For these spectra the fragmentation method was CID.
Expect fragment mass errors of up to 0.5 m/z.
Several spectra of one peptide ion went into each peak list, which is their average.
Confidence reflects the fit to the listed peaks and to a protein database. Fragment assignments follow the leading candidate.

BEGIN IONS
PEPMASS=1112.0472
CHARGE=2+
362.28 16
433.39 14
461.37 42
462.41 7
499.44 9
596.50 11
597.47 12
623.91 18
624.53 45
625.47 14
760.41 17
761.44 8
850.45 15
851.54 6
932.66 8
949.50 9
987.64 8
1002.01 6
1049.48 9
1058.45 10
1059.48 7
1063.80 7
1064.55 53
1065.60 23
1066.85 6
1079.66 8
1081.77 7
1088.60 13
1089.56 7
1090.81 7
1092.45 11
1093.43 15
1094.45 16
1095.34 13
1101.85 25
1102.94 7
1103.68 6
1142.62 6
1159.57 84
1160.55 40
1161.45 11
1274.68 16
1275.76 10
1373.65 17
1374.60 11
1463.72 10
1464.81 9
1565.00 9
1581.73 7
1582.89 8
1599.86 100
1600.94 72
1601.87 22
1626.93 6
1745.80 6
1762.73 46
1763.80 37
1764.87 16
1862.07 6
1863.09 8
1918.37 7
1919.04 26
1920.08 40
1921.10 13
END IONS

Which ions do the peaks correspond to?
ion	m/z
y5	597.47
y6	760.41
y8	987.64
y9	1088.60
y10	1159.57
y11	1274.68
y12	1373.65
y14	1599.86
y15	1762.73
y16	1862.07
b1	362.28
b2	461.37
b3	624.53
b5	850.45
b6	949.50
b7	1064.55
b11	1463.72
b12	1626.93
y10-NH3	1142.62
y14-H2O	1581.73
y15-NH3	1745.80
a2	433.39
a3	596.50
b2 isotope	462.41
b3 isotope	625.47
y6 isotope	761.44
b5 isotope	851.54
b7 isotope	1065.60
y9 isotope	1089.56
y10 isotope	1160.55
y11 isotope	1275.76
y12 isotope	1374.60
b11 isotope	1464.81
y14 isotope	1600.94
y15 isotope	1763.80
y16 isotope	1863.09

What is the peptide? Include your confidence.
(+304.21)-GVYPEVDATNLYYGSDR, 99%

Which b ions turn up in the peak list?
b1, b2, b3, b5, b6, b7, b11 and b12.

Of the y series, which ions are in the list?
y5, y6, y8, y9, y10, y11, y12, y14, y15 and y16.

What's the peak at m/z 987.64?
It is y8 at m/z 987.64: the last 8 residues (NLYYGSDR), charge 1+.